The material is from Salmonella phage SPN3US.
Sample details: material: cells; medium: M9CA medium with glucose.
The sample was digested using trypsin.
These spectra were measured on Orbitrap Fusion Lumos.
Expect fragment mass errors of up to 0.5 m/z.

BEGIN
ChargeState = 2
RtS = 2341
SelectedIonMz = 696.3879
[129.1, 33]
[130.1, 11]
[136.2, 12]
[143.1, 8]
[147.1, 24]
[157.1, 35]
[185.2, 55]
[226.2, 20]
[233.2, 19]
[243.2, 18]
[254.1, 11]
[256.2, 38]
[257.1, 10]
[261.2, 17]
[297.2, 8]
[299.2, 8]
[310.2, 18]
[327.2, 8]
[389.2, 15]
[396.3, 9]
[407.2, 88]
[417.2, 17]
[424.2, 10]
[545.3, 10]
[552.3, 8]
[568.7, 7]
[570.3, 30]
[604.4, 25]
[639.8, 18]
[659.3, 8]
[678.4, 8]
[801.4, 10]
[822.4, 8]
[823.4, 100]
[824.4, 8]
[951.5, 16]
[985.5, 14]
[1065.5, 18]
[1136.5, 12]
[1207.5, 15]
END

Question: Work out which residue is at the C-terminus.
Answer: It is lysine (K).

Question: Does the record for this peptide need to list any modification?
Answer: No modifications to list.

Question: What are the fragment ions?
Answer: 129.1: y1-H2O | 136.2: immonium Y | 147.1: y1 | 157.1: a2 | 185.2: b2 | 256.2: b3 | 299.2: a4 | 310.2: y2 | 327.2: b4 | 389.2: y3-H2O | 407.2: y3 | 424.2: b5-NH3 | 568.7: y10++ | 570.3: y4 | 604.4: y11++ | 639.8: y12++ | 822.4: b9 | 823.4: y7 | 824.4: y7 M+1 | 951.5: y8 | 985.5: b10 | 1065.5: y9 | 1136.5: y10 | 1207.5: y11

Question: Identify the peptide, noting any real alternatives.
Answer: LAAANKPGVYPYK - near certain

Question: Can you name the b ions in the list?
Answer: b2, b3, b4, b9 and b10.